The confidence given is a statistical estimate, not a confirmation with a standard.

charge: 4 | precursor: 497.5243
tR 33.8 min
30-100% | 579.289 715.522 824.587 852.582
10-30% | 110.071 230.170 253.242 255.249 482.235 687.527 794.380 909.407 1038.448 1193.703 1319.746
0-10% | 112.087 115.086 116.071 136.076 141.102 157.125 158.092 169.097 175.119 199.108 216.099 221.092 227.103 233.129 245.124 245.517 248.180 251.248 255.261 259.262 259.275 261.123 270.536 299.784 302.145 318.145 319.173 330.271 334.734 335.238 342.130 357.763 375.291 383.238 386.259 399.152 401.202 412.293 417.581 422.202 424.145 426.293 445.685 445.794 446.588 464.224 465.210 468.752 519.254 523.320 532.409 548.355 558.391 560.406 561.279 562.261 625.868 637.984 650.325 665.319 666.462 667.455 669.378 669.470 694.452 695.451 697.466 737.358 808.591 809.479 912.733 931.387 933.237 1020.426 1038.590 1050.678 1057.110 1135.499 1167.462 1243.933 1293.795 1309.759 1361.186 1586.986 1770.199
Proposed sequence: K(+229.16)K(+229.16)HPEDGSAPYGSR
Match probability: 0.50
Not ruled out: (+229.16)-KK(+229.16)HPEDGSAPYGSR, 0.45
Positional isomers that this scan does not fully resolve.
Observed mass: 1986.068 Da
Peak labels, assuming the first: Imm-H = 110.071, Imm-R-NH3 = 112.087, Imm-Y = 136.076, AP-CO internal = 141.102, y1-NH3 = 158.092, AP internal = 169.097, y1 = 175.119, PE-CO internal = 199.108, GSA internal = 216.099, YG internal = 221.092, PE internal = 227.103, cleaved tag = 230.170, PY-CO internal = 233.129, y2-NH3 = 245.124, PY internal = 261.123, y3-NH3 = 302.145, PYG internal = 318.145, y3 = 319.173, a1 = 330.271, PED internal = 342.130, PEDG internal = 399.152, b7^3 = 417.581, b8^3 = 446.588, y4-H2O = 464.224, y4-NH3 = 465.210, y4 = 482.235, y5-H2O = 561.279, y5-NH3 = 562.261, y5 = 579.289, b7^2 = 625.868, y6 = 650.325, b8^2 = 669.378, a2 = 687.527, b2 = 715.522, y7 = 737.358, y8 = 794.380, a3 = 824.587, b3 = 852.582, y9 = 909.407, y10 = 1038.448, y11 = 1135.499, b6 = 1193.703, b8-H2O = 1319.746

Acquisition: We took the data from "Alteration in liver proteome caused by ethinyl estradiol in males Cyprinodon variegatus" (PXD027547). The material is from Cyprinodon variegatus. Experimental condition: run type: fraction series; material: liver; sex: male; TMT mix: 5 ethinyl estradiol 100 ng/L pools and 5 solvent control (DMSO) pools; time: 7 days exposure. The proteins had been digested by trypsin. Measurements were performed with LTQ Orbitrap Elite as the instrument.